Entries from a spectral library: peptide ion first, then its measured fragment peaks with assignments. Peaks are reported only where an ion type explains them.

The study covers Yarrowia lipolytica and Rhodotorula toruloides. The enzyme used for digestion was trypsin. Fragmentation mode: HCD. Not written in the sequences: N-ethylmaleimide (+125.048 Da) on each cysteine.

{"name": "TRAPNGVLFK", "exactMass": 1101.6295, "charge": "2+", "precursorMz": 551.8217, "peaks": {"120.0803": [36, "immonium F"],"129.1018": [29, "y1-H2O"],"130.0859": [17, "y1-NH3"],"147.1124": [39, "y1"],"241.1291": [9, "b2-NH3"],"258.1555": [5, "b2"],"276.1700": [8, "y2-H2O"],"294.1813": [55, "y2"],"299.1584": [4, "b6²⁺"],"329.1931": [5, "b3"],"340.1789": [7, "b7-NH3²⁺"],"348.6927": [12, "b7²⁺"],"405.2352": [9, "b8²⁺"],"407.2657": [19, "y3"],"543.3092": [12, "precursor-NH3²⁺"],"597.3110": [19, "b6"],"668.3832": [15, "a7"],"696.3791": [62, "b7"],"774.4511": [7, "y7"],"781.4673": [34, "a8"],"809.4625": [100, "b8"],"845.4882": [10, "y8"],"928.5369": [21, "a9"],"956.5301": [45, "b9"]}}
How sure: 99%